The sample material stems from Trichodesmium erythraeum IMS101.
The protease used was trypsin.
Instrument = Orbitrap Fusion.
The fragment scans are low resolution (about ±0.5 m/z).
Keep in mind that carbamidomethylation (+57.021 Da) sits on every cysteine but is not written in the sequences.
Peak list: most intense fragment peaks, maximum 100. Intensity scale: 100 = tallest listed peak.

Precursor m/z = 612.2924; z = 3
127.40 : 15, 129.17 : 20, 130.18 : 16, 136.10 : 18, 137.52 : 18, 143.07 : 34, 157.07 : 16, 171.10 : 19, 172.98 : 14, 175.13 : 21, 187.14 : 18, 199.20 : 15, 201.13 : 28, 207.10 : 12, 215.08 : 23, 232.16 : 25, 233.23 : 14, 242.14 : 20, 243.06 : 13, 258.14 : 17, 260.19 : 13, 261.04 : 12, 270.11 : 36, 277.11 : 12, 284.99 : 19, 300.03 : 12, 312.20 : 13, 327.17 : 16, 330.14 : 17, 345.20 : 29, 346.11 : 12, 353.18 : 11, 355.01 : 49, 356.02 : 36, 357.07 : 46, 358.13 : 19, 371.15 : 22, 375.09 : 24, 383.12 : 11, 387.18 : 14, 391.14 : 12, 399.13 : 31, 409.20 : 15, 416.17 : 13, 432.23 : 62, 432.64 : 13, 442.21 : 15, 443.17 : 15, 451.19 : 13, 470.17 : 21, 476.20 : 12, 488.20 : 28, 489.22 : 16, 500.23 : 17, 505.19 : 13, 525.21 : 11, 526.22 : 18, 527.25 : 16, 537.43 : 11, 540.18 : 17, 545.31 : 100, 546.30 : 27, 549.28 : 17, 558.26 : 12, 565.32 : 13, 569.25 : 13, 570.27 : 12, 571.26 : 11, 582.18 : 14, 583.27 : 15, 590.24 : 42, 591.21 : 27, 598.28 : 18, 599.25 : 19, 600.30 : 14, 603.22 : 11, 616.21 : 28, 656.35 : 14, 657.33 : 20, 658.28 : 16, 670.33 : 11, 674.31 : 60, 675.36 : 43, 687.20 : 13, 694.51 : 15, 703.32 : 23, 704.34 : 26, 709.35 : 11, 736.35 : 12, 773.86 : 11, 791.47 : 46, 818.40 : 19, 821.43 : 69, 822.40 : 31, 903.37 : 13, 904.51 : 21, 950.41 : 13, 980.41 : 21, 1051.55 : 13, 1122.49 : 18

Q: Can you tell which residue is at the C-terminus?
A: Arginine, i.e. R.

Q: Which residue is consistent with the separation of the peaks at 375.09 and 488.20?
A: The residue matching the gap of 113.11 is leucine or isoleucine (L/I), residue mass 113.08.

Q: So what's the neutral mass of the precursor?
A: 1833.855 Da, the result of (m/z minus 1.00728) times 3.

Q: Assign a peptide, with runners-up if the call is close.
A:
- QMDLQPGDEFEISLGR | almost certain

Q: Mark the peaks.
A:
* 545.31 = y5
* 821.43 = y7
* 432.23 = y4
* 674.31 = y6
* 357.07 = b3-H2O
* 822.40 = y7 isotope
* 345.20 = y3
* 488.20 = b4
* 616.21 = b5
* 546.30 = y5 isotope
* 232.16 = y2
* 375.09 = b3
* 215.08 = y2-NH3
* 175.13 = y1
* 470.17 = b4-H2O
* 657.33 = y6-NH3
* 599.25 = b5-NH3
* 1122.49 = y10
* 598.28 = b5-H2O
* 157.07 = y1-H2O
* 327.17 = y3-H2O
* 656.35 = y6-H2O
* 950.41 = y8